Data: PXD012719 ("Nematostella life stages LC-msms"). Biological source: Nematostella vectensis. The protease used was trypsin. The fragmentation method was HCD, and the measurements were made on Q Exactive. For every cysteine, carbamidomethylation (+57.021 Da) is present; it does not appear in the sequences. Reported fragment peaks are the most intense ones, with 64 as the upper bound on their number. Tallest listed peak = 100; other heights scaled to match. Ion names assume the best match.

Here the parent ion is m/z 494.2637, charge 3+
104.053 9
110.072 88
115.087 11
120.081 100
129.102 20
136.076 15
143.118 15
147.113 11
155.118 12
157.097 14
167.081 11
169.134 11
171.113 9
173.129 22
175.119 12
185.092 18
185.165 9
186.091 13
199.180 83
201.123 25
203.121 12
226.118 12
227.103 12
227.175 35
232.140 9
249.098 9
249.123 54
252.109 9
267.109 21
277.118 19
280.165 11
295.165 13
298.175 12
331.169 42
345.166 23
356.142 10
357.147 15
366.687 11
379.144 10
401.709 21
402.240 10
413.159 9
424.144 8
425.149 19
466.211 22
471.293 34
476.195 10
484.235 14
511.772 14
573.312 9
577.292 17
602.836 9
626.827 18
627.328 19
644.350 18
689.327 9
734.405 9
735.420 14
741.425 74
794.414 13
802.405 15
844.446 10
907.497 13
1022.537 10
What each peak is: [(110.072, "imm. H"), (120.081, "imm. F"), (129.102, "y1-H2O"), (147.113, "y1"), (249.123, "a2"), (277.118, "b2"), (280.165, "internal-PSL-H2O"), (298.175, "internal-PSL"), (471.293, "y4"), (602.836, "y11²⁺"), (794.414, "y7"), (802.405, "b7"), (907.497, "y8")]
Plausible peptides:
- FEPSLLDAHPNLK (prob. 0.75)
- another sequence or form (prob. 0.25)
Neutral mass: 1479.769 Da